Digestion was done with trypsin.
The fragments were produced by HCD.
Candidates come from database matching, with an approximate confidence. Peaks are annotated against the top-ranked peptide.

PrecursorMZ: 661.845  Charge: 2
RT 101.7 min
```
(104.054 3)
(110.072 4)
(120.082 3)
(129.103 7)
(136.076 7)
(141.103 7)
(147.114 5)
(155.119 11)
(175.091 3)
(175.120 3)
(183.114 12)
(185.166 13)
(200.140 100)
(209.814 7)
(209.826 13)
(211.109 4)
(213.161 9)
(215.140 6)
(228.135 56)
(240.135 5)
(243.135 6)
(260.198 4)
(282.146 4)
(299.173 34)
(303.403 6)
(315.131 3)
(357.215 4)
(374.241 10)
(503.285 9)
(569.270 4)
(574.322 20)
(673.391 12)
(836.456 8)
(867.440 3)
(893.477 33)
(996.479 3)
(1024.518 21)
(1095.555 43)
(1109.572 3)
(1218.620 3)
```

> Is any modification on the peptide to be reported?
None.

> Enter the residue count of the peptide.
Residues: 12.

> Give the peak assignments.
147.114 [y(1)]; 260.198 [y(2)]; 374.241 [y(3)]; 503.285 [y(4)]; 574.322 [y(5)]; 673.391 [y(6)]; 836.456 [y(7)]; 893.477 [y(8)]; 1024.518 [y(9)]; 1095.555 [y(10)]; 228.135 [b(2)]; 299.173 [b(3)]; 129.103 [y(1)-18]; 357.215 [y(3)-17]; 211.109 [b(2)-17]; 282.146 [b(3)-17]; 200.140 [a(2)]; 315.131 [internal-AEN]; 104.054 [immonium M]; 136.076 [immonium Y]

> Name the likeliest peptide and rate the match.
NIAMGYVAENLK
Assignment confidence: near certain

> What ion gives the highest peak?
m/z 200.140 = a(2); the first 2 residues (NI), charge 1+, minus CO.

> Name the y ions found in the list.
y1, y2, y3, y4, y5, y6, y7, y8, y9 and y10.